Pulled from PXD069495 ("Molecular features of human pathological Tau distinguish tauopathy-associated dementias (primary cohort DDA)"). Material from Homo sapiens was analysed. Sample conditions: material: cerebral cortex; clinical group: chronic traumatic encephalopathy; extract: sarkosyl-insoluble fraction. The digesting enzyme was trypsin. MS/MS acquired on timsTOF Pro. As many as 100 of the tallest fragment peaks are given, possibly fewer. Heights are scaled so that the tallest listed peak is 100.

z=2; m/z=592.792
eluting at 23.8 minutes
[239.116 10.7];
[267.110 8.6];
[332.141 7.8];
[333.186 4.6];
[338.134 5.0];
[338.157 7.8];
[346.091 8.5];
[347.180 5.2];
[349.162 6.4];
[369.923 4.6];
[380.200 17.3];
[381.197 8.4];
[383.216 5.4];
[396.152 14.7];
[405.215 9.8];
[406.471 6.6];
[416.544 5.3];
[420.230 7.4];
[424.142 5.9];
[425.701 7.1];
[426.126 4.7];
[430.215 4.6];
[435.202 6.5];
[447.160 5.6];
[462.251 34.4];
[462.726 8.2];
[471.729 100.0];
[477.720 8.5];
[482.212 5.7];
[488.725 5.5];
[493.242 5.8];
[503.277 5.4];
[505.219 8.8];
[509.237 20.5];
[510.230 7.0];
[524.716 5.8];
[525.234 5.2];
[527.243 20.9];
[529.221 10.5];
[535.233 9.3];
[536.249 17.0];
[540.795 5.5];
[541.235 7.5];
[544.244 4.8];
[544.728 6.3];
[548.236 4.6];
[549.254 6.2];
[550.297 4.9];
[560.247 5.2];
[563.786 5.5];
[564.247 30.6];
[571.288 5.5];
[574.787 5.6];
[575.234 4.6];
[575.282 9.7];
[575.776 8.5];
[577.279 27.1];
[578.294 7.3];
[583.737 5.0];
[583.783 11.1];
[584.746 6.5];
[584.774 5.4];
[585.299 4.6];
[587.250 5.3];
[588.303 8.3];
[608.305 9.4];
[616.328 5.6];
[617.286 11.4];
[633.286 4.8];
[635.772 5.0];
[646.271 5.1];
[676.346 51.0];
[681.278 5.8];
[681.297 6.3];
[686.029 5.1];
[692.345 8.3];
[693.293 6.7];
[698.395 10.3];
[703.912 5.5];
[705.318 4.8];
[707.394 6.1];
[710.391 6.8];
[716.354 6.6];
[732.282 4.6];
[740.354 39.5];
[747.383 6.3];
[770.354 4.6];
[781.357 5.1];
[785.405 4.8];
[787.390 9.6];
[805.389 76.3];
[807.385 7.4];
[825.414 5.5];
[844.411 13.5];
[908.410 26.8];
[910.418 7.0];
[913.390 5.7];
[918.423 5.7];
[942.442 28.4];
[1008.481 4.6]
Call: LEHEVDLC(+71.04)R
ID confidence: very high
Modifications: propionamide on C8 | Intensity explained: 43% | Bond coverage: 6 of 8 | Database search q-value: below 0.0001 | Protein match: E3 ubiquitin-protein ligase HUWE1 (HUWE1, Q7Z6Z7) | Protein positions: 460-468 | Taxon: Homo sapiens | Observed mass: 1183.569 Da | Order not fixed by the main ion series: L7-R9
Peaks accounted for: 462.251 [y3]; 577.279 [y4]; 676.346 [y5]; 805.389 [y6]; 942.442 [y7]; 471.729 [y7++]; 536.249 [y8++]; 509.237 [b4]; 608.305 [b5]; 332.141 [y2-NH3]; 560.247 [y4-NH3]; 462.726 [y7-H2O++]; 527.243 [y8-H2O++]; 705.318 [b6-H2O]; 583.783 [precursor-H2O++]; 239.116 [internal EH-CO]; 267.110 [internal EH]; 396.152 [internal EHE]